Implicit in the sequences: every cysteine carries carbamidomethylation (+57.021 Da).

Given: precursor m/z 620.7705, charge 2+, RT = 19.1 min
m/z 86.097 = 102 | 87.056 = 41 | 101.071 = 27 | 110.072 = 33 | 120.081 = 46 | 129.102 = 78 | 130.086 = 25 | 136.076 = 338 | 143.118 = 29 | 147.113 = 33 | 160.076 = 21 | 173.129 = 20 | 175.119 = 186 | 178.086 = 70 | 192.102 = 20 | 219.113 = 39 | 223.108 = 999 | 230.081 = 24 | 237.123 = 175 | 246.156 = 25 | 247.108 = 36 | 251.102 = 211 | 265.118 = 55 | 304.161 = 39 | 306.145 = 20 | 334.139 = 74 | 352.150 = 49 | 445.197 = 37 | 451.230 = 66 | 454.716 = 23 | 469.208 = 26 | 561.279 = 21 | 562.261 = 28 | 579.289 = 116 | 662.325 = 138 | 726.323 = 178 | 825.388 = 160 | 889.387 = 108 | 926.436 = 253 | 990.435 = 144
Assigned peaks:
  101.071 imm. Q
  120.081 imm. F
  136.076 imm. Y
  175.119 y1
  223.108 a2
  237.123 internal YT-CO
  247.108 internal YT-H2O
  251.102 b2
  265.118 internal YT
  304.161 y2
  334.139 b3-H2O
  352.150 b3
  445.197 y6^2+
  451.230 y3
  561.279 y4-H2O
  562.261 y4-NH3
  579.289 y4
  662.325 y5-CH4SO
  726.323 y5
  825.388 y6-CH4SO
  889.387 y6
  926.436 y7-CH4SO
  990.435 y7
Suggested sequence: SYTYM[Oxidation]QFER (0.99)
Modified residues: oxidation on M5; Calculated monoisotopic mass: 1239.5230 Da; Precursor error: +2.8 ppm; Intensity explained: 85%; Bond coverage: 7 of 8; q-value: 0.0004; Protein: Alanine racemase (Cthe_2697, A3DIW7); Location: 179-187; Protein's organism: Acetivibrio thermocellus; Precursor neutral mass: 1239.526 Da; Order taken from the database: S1-Y2

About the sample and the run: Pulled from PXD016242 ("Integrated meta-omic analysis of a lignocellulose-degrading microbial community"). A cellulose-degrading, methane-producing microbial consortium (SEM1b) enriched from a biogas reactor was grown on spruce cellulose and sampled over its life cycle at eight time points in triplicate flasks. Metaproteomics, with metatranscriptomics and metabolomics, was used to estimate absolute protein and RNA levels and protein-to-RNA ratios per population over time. Experimental condition: organism: SEM1b microbial consortium (Ruminiclostridium thermocellum, Coprothermobacter proteolyticus, Methanothermobacter thermautotrophicus and others); material: cells from culture; medium: spruce cellulose medium; time: 38 h. Protein cleavage by trypsin. Fragmentation was carried out by HCD, with Q Exactive as the instrument.